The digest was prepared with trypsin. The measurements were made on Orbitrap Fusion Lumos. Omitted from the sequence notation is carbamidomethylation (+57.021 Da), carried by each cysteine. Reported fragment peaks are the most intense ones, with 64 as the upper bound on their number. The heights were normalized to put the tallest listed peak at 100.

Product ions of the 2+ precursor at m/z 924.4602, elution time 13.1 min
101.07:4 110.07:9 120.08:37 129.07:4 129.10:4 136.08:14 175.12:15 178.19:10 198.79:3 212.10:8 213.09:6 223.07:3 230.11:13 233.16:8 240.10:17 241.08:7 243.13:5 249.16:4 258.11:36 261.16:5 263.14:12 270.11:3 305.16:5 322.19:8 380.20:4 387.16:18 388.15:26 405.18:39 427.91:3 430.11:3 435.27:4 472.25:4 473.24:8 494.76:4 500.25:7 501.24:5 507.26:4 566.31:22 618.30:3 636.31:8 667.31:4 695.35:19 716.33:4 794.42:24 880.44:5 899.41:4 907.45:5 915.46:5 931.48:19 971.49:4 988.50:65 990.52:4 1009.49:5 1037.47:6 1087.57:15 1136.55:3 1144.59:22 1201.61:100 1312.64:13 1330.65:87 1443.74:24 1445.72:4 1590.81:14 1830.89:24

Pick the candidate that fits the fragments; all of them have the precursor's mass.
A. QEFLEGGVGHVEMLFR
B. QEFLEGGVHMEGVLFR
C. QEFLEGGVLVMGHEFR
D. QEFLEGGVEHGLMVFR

Answer: A

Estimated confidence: near certain
Peak assignments:
y1	175.12
y2	322.19
y3	435.27
y4	566.31
y5	695.35
y6	794.42
y7	931.48
y8	988.50
y8^2	494.76
y9	1087.57
y10	1144.59
y11	1201.61
y12	1330.65
y13	1443.74
y14	1590.81
b2	258.11
b3	405.18
y2-NH3	305.16
y8-NH3	971.49
y12-H2O	1312.64
b2-H2O	240.10
b2-NH3	241.08
b3-H2O	387.16
b3-NH3	388.15
b4-H2O	500.25
b4-NH3	501.24
b9-H2O	899.41
b10-NH3	1037.47
b11-NH3	1136.55
a1	101.07
a2	230.11
prec-H2O^2	915.46
int(FL-CO)	233.16
int(LE)	243.13
int(FL)	261.16
int(VEML)	473.24
imm H	110.07
imm F	120.08